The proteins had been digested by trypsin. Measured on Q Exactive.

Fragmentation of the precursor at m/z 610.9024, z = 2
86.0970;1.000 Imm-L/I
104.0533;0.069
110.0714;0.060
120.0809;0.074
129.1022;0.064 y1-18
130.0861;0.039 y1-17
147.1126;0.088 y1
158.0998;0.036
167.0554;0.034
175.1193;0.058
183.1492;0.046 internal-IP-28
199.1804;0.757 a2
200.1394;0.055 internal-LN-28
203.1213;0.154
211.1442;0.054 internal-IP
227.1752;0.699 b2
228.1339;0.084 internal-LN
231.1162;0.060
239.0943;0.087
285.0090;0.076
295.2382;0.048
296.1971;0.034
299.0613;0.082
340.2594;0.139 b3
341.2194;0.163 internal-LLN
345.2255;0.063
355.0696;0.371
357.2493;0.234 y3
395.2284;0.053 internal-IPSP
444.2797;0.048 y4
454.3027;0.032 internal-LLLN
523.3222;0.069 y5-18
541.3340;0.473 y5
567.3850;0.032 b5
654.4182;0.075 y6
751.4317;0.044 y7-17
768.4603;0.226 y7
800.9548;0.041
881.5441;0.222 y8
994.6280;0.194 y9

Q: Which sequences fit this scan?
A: LLLLNIPSPIK, 99%

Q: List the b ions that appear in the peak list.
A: b2, b3 and b5.

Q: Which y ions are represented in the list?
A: y1, y3, y4, y5, y6, y7, y8 and y9.

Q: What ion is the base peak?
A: The ion observed at m/z 86.0970 is Imm-L/I. It represents the immonium ion of leucine or isoleucine.